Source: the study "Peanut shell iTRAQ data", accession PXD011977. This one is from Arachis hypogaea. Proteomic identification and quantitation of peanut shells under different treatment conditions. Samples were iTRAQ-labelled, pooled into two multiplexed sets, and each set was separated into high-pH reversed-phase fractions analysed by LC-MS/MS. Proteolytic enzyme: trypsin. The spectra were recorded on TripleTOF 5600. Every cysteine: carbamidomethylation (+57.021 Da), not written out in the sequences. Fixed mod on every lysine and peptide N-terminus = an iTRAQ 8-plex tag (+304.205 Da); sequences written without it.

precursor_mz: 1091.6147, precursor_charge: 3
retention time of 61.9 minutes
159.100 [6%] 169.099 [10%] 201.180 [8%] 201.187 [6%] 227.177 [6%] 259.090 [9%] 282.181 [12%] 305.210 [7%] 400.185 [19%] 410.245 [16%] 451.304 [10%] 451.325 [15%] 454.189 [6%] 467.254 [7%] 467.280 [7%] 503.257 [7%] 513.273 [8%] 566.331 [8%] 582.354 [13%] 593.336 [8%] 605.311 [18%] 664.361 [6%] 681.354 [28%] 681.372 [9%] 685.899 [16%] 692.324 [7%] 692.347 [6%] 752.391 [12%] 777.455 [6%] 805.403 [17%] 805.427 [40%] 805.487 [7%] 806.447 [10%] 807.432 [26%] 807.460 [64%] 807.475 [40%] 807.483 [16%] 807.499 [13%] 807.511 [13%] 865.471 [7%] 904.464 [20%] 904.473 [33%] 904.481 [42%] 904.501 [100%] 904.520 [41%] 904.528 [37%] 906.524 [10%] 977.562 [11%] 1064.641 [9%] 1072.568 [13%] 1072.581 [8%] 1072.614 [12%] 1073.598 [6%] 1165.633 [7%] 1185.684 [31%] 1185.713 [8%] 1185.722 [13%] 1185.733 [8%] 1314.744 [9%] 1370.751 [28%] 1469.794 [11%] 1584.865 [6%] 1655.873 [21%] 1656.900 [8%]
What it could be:
  NADSIVPAIQGVDALIILTSAVPQMK (confidence 99%)
PTMs: only the fixed ones; Calculated mass: 3271.8675 Da; Mass error: -13.8 ppm; Matched intensity: 37%; Organism: Arachis hypogaea; Observed mass: 3271.822 Da; Order not fixed by the main ion series: N1-D3, P7-A8, Q10-G11, T19-S20, P23-Q24
Identified fragments: 282.181 (internal-PAI), 305.210 (tag ion), 451.325 (y1), 582.354 (y2), 605.311 (b3), 692.347 (b4), 805.427 (b5), 807.475 (y4), 904.501 (b6), 906.524 (y5), 977.562 (y6), 1072.581 (b8), 1165.633 (y8), 1185.684 (b9), 1370.751 (b11), 1469.794 (b12), 1584.865 (b13), 1655.873 (b14)